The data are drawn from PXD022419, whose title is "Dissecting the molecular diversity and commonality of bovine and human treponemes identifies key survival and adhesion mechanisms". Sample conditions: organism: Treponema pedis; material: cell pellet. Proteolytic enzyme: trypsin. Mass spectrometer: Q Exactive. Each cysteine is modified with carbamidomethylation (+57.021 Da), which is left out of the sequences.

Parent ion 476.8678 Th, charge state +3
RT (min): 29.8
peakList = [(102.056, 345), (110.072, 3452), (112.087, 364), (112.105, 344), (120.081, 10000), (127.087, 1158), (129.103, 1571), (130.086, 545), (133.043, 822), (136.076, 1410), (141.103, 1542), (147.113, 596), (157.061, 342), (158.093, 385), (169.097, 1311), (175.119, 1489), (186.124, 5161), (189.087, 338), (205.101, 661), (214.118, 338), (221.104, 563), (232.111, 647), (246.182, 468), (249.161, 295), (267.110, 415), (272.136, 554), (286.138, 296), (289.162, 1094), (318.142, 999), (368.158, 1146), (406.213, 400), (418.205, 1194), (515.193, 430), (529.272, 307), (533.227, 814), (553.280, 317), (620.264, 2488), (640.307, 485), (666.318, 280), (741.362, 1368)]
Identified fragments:
mz,ion
175.12,y1 +R
289.16,y2 +N
418.21,y3 +E
533.23,y4 +D
620.26,y5 +S
368.16,b3 +TEH
515.19,b4 +M[Oxidation]
158.09,y1-NH3
272.14,y2-NH3
267.11,internal EH
102.06,imm E
110.07,imm H
112.09,imm R-NH3
120.08,imm F
Best hit: TEHM[Oxidation]FFSDENR, secure
Molecular formula: C60H85N17O22S
Monoisotopic mass: 1427.5776 Da
Error: +2.8 ppm
Intensity explained: 52%
Cleavages seen: 7 of 10
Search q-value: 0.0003
Observed mass: 1427.582 Da
Order not shown by the fragments: T1-H3